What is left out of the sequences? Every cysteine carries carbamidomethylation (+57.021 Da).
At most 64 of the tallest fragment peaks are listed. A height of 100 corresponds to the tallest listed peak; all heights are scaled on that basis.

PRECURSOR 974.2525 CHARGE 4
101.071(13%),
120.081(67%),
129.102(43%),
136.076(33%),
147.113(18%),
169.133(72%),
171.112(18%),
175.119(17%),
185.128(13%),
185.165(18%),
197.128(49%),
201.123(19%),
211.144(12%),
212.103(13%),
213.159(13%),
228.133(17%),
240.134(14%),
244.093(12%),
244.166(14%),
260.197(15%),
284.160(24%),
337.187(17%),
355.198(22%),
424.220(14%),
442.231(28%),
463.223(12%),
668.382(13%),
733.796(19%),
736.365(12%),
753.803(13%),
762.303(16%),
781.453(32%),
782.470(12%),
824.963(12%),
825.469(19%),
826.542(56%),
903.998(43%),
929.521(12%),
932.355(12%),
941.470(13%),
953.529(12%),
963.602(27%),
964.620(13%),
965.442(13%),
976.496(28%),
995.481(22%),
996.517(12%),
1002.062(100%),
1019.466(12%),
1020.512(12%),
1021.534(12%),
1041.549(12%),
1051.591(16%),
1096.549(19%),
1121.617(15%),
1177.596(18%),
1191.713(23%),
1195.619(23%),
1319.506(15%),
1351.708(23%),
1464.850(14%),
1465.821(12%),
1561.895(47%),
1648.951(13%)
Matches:
1. GAGFNQNN[Deamidated]GAGSENFGLGVVPVSASPSSVEVHPVLEKLK - tentative, 50%
2. GAGFNQN[Deamidated]NGAGSENFGLGVVPVSASPSSVEVHPVLEKLK - speculative, 10%
3. GAGFN[Deamidated]QNNGAGSENFGLGVVPVSASPSSVEVHPVLEKLK - speculative, 10%
4. GAGFNQNNGAGSEN[Deamidated]FGLGVVPVSASPSSVEVHPVLEKLK - speculative, 5%
The peaks do not settle the modification site.
Ions assigned (best match): 1002.06 [y19++]; 120.08 [imm(F)]; 826.54 [y7+]; 1561.90 [y14+]; 129.10 [y1-H2O+]; 904.00 [y17++]; 781.45 [y14++]; 442.23 [PVSAS internal]; 963.60 [y8+]; 284.16 [PVS internal]; 1191.71 [y10+]; 355.20 [PVSA internal]; 825.47 [y15++ iso1]; 147.11 [y1+]; 228.13 [GLG internal]; 1051.59 [y20++]; 260.20 [y2+]; 1319.51 [b14+]; 1464.85 [y13+]; 101.07 [a2+]; 1648.95 [y15+]; 668.38 [y19+++]; 244.09 [N[Deamidated]GA internal]; 953.53 [y18++]; 824.96 [y15++]

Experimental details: The sample was prepared from Homo sapiens. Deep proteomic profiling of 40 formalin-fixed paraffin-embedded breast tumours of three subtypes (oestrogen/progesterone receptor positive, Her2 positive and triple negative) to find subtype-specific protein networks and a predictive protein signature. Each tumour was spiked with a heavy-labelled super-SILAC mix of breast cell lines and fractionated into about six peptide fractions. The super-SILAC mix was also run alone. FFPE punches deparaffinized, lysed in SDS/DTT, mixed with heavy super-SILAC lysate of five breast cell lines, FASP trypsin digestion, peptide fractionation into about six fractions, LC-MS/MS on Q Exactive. Protein digestion was performed with trypsin. Frag. method: HCD.